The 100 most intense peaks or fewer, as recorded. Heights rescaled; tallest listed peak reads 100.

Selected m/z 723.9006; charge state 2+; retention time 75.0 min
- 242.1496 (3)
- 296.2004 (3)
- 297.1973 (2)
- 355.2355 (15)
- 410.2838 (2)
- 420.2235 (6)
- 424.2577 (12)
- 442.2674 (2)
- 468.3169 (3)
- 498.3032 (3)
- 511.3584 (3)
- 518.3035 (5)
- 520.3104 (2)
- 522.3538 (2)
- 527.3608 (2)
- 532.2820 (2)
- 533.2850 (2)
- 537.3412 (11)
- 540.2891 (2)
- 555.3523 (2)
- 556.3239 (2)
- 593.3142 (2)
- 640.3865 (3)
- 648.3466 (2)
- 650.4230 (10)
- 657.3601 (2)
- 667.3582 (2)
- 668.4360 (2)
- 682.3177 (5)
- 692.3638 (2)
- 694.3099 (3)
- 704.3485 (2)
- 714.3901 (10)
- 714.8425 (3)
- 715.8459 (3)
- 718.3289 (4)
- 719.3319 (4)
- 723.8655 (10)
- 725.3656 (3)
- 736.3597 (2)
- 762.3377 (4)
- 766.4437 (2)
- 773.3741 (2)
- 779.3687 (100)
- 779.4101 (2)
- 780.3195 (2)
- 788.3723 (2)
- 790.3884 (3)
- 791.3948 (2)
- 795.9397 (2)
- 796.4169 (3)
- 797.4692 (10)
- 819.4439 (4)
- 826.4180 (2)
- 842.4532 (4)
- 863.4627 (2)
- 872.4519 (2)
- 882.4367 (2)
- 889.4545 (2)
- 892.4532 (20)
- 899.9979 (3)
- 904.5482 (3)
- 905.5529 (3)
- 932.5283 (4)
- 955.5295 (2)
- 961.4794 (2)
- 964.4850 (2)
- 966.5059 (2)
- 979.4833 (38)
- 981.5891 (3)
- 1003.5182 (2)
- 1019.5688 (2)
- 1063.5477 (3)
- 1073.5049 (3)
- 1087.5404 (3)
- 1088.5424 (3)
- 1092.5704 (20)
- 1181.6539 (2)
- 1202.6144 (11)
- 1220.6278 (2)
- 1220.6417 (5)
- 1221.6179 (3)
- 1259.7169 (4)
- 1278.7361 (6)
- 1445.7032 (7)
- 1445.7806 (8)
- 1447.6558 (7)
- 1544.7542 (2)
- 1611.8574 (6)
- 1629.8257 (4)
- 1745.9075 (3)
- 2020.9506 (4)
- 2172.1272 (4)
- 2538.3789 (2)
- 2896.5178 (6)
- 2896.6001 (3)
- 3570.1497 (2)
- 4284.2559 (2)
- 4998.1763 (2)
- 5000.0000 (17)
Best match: ILQLSIPFDSASR
Confidence in the match: near certain, 99%
PTMs: none; Molecular formula: C65H107N17O20; Explained intensity: 48%; Backbone bonds with an ion: 8 of 12; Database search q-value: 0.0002; Neutral mass: 1445.787 Da; Order not fixed by the main ion series: F8-D9, S10-R13
Marked peaks:
420.2235: y4
682.3177: y6
779.3687: y7
892.4532: y8
979.4833: y9
1092.5704: y10
1220.6278: y11
667.3582: y12++
355.2355: b3
468.3169: b4
555.3523: b5
668.4360: b6
762.3377: y7-NH3
961.4794: y9-H2O
1202.6144: y11-H2O
537.3412: b5-H2O
650.4230: b6-H2O
242.1496: int(LQ)
442.2674: int(LQLS)

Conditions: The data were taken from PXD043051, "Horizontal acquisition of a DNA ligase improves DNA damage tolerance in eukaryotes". This sample is of Adineta vaga origin. Recorded for this sample: material: whole animal soluble protein extract. Proteins were subjected to digestion with trypsin. Recorded on timsTOF Pro.